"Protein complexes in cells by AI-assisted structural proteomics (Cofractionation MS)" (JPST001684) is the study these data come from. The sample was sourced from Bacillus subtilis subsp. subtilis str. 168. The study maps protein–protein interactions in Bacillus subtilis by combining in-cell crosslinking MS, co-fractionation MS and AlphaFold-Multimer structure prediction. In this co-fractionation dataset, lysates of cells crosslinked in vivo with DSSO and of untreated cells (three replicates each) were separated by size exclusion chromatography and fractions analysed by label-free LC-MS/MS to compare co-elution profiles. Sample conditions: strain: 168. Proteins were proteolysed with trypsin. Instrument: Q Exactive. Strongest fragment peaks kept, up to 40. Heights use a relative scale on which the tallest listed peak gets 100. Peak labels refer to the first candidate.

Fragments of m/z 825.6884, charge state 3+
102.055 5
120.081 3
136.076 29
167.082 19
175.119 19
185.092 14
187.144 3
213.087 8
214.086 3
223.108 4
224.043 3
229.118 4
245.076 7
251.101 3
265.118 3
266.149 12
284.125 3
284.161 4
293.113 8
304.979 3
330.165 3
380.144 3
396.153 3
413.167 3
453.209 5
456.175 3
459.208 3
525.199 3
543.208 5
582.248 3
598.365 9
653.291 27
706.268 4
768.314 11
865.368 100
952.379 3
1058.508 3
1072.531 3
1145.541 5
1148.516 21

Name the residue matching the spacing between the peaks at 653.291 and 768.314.
Here the gap is 115.023, a match for aspartate (D) with its residue mass of 115.027.

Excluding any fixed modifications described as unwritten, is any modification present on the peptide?
Nope.

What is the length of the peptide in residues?
Its length is 20 residues.

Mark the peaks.
175.119 -> y(1) +R, 453.209 -> y(3) +YD, 582.248 -> y(4) +E, 653.291 -> y(5) +A, 768.314 -> y(6) +D, 865.368 -> y(7) +P, 1148.516 -> y(10) +PSV, 251.101 -> b(2) +YS, 543.208 -> b(4) +YE, 706.268 -> b(5) +Y, 396.153 -> b(3)-H2O, 525.199 -> b(4)-H2O, 952.379 -> b(7)-H2O, 223.108 -> a(2), 167.082 -> PS-H2O internal, 185.092 -> PS internal, 213.087 -> PD internal, 229.118 -> LD internal, 245.076 -> DE internal, 265.118 -> YT internal, 266.149 -> PSV-H2O internal, 284.125 -> PDA internal, 284.161 -> PSV internal, 293.113 -> YE internal, 330.165 -> TLD internal, 380.144 -> SYE internal, 413.167 -> PDAE internal, 456.175 -> YEY internal, 459.208 -> TLDE internal, 102.055 -> immonium E, 136.076 -> immonium Y

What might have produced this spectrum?
YSYEYYTLDEPSVPDAEYDR [0.99]

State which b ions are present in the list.
b2, b4 and b5.